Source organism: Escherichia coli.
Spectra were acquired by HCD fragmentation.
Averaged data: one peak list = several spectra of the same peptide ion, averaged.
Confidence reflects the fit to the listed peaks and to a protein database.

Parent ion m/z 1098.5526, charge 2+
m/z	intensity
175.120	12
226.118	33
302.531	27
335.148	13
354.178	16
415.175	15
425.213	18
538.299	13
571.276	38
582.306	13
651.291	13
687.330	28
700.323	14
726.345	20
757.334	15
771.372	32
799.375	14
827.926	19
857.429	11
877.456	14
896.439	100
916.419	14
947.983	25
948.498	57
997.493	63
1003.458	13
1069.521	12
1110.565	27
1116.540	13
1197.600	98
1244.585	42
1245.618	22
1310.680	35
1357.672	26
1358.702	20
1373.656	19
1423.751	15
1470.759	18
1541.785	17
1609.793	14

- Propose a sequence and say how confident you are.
  SDVPQGAAILGAISGAHHVHQM 0.99

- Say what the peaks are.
  354.178 int. PQGA, 415.175 y3, 425.213 int. PQGAA, 538.299 int. PQGAAI, 651.291 y5, 726.345 b8, 916.419 y8, 947.983 y19 2+, 997.493 y20 2+, 1003.458 y9, 1116.540 y10, 1244.585 y12, 1357.672 y13, 1470.759 y14, 1541.785 y15